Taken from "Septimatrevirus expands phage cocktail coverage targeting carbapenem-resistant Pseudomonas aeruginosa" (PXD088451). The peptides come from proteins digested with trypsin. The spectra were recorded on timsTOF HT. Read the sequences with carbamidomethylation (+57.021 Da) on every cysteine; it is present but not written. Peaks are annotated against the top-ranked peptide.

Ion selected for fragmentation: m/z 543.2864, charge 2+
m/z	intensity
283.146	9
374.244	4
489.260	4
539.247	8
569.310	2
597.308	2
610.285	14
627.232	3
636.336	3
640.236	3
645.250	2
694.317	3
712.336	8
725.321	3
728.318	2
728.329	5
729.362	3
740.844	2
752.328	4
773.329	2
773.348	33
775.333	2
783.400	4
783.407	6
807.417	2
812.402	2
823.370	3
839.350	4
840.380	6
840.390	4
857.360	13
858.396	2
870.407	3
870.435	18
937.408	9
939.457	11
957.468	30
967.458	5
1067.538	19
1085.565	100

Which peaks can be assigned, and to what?
y_3 = 374.244 | y_4 = 489.260 | a_5 = 569.310 | b_5 = 597.308 | y_5 = 636.336 | b_6-H2O = 694.317 | b_6 = 712.336 | y_6 = 783.400 | b_7-NH3 = 823.370 | b_7 = 840.390 | y_7 = 870.435 | b_8 = 939.457 | y_8 = 957.468 | parent = 1085.565

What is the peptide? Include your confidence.
KSSFFDQVK
Probability correct: 99%

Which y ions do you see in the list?
y3, y4, y5, y6, y7 and y8.